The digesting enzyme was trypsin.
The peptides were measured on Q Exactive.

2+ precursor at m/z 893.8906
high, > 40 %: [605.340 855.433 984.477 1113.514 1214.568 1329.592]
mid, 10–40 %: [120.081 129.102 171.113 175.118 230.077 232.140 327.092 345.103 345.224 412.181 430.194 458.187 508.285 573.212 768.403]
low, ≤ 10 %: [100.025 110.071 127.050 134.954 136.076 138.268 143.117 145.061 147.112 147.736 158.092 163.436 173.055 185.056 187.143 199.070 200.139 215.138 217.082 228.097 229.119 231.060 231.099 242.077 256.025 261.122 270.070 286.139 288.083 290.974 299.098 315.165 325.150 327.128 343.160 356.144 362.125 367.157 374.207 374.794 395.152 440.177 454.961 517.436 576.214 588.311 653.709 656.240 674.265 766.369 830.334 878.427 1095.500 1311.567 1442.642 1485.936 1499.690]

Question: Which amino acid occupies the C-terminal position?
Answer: R, that is, arginine.

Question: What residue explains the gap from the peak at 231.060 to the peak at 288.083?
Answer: Observed 57.023, residue mass 57.021, matched to glycine (G).

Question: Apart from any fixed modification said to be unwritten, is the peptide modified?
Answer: Yes. To report: deamidation on N2.

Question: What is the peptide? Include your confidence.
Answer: DN(deam)GGLDTEESYPYLGR (high)

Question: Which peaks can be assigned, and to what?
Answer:
* 605.34 = y5
* 1329.59 = y11
* 855.43 = y7
* 984.48 = y8
* 1214.57 = y10
* 1113.51 = y9
* 232.14 = y2
* 327.09 = b4-H2O
* 768.40 = y6
* 430.19 = a5
* 175.12 = y1
* 230.08 = internal-N(deam)GG
* 345.22 = y3
* 458.19 = b5
* 171.11 = internal-GL
* 508.29 = y4
* 345.10 = b4
* 573.21 = b6
* 136.08 = imm Y
* 343.16 = internal-N(deam)GGL
* 588.31 = y5-NH3
* 1095.50 = y9-H2O
* 1311.57 = y11-H2O
* 440.18 = b5-H2O
* 1499.69 = y13
* 674.27 = b7
* 286.14 = internal-GLD
* 261.12 = internal-YP
* 173.06 = internal-N(deam)G
* 217.08 = internal-DT
* 143.12 = internal-GL-CO
* 229.12 = internal-LD
* 199.07 = internal-DT-H2O
* 158.09 = y1-NH3
* 231.06 = b2
* 374.21 = internal-PYL
* 288.08 = b3
* 270.07 = b3-H2O
* 231.10 = internal-TE
* 145.06 = internal-N(deam)G-CO